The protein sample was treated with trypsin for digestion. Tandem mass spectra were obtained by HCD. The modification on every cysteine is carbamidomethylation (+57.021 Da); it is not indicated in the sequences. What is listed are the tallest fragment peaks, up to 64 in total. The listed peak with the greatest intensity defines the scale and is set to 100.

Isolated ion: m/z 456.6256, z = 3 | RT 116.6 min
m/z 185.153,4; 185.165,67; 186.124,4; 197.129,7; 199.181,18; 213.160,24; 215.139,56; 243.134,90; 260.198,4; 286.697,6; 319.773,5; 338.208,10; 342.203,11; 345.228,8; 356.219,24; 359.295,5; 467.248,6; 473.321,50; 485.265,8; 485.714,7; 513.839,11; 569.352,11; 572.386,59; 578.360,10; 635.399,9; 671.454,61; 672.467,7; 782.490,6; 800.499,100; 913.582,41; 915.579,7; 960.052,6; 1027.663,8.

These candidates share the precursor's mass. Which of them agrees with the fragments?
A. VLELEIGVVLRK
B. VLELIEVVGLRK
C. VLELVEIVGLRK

Candidate B: VLELIEVVGLRK. Number of matched b and y ions: 6 for A, 10 for B and 8 for C.

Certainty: very high
Annotation: {"y7": 800.499, "int LE": 243.134, "a2": 185.165, "y6": 671.454, "y5": 572.386, "int LE-CO": 215.139, "y4": 473.321, "y8": 913.582, "int LEL": 356.219, "b2": 213.160, "b3": 342.203, "y10-H2O 2+": 569.352, "y9 2+": 513.839, "y10 2+": 578.360, "int LEL-H2O": 338.208, "y5 2+": 286.697, "y7-H2O": 782.490}